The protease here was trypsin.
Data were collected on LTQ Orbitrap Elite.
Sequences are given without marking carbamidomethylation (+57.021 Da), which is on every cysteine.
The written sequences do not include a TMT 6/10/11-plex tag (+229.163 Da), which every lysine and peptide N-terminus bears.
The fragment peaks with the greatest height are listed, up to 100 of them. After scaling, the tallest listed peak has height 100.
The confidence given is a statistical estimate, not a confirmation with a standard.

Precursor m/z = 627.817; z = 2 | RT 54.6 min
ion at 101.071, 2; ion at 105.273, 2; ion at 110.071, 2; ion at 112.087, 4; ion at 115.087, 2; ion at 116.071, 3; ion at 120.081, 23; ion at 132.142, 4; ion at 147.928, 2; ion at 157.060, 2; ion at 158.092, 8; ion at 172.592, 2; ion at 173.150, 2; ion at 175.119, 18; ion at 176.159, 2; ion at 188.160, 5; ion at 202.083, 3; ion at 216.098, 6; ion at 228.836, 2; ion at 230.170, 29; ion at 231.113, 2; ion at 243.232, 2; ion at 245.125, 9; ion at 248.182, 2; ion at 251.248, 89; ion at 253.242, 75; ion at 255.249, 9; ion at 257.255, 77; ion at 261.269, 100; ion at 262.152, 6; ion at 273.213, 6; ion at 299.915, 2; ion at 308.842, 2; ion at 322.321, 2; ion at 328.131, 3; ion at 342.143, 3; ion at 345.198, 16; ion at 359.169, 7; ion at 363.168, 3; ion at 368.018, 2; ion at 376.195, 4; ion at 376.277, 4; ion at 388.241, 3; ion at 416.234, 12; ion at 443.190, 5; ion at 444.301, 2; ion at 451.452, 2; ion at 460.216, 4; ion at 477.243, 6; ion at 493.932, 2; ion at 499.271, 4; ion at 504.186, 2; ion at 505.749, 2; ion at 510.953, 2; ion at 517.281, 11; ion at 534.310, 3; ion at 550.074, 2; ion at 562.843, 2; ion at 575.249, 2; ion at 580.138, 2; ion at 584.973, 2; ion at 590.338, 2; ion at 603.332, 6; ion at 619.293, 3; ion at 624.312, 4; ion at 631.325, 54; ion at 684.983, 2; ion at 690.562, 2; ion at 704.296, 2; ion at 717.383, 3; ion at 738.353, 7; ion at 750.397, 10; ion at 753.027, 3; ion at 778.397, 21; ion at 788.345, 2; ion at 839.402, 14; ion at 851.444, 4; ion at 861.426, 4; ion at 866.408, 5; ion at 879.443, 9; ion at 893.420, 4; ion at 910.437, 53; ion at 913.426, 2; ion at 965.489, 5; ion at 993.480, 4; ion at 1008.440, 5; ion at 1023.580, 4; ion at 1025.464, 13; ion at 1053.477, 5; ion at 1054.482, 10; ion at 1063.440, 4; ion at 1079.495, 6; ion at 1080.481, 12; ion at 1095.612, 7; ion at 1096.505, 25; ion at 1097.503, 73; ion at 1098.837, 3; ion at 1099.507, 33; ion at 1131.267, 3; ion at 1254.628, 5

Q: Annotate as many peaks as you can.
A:
y1+: 175.119
y2+: 262.152
y3+: 376.195
y4+: 477.243
y5+: 624.312
y6+: 738.353
y7+: 839.402
y8+: 910.437
b1+: 345.198
b2+: 416.234
b3+: 517.281
b4+: 631.325
b5+: 778.397
b6+: 879.443
b7+: 993.480
y1-NH3+: 158.092
y2-NH3+: 245.125
y3-NH3+: 359.169
y4-NH3+: 460.216
y8-NH3+: 893.420
b3-H2O+: 499.271
b6-H2O+: 861.426
a2+: 388.241
a4+: 603.332
a5+: 750.397
a6+: 851.444
a7+: 965.489
p+: 1254.628
internal TNF: 363.168
Imm-R-NH3: 112.087
Imm-F: 120.081
cleaved tag: 230.170

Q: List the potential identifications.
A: {"DATNFTNSR": "99%"}

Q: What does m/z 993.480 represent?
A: m/z 993.480, ion b7+, the first 7 residues (DATNFTN), charge 1+.

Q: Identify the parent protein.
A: Dolichyl-diphosphooligosaccharide--protein glycosyltransferase subunit 1 (MGAL_10B066712, A0A8B6DCU4), residues 204 to 212.

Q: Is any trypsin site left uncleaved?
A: None.